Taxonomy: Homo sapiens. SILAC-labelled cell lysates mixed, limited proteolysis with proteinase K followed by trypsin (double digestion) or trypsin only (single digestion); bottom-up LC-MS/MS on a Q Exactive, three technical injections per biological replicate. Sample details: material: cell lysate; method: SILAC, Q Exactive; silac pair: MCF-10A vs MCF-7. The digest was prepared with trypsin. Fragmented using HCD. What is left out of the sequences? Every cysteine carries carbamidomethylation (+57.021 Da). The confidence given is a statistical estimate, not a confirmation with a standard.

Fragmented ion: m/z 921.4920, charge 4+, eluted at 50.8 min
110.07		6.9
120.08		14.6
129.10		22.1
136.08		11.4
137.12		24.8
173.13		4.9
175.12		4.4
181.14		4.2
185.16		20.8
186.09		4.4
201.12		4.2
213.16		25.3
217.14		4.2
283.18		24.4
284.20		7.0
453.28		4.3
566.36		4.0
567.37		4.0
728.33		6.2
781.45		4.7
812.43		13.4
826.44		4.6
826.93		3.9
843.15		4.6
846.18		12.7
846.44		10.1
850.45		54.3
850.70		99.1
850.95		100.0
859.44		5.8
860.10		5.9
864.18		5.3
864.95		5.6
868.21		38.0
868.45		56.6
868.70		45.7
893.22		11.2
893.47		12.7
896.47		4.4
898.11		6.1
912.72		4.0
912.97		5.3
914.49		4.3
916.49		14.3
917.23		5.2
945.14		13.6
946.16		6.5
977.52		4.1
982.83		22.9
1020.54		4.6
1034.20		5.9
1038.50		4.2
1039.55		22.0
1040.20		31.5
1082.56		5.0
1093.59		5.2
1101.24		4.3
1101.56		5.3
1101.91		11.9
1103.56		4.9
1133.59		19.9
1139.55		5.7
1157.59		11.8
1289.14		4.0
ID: IVAPGKGILAADESTGSIAKRLQSIGTENTEENRR isolated at M+1 - favoured
What each peak is: 175.12 is y(1) +R, 859.44 is y(23)(3+), 945.14 is y(26)(3+) +AAD, 982.83 is y(27)(3+) +L, 1020.54 is y(28)(3+) +I, 1039.55 is y(29)(3+) +G, 1101.24 is y(31)(3+) +GK, 1133.59 is y(32)(3+) +P, 850.45 is y(32)(4+), 213.16 is b(2) +IV, 284.20 is b(3) +A, 566.36 is b(6) +PGK, 185.16 is a(2), 567.37 is b(6) iso1, 850.70 is y(32)(4+) iso1, 850.95 is y(32)(4+) iso2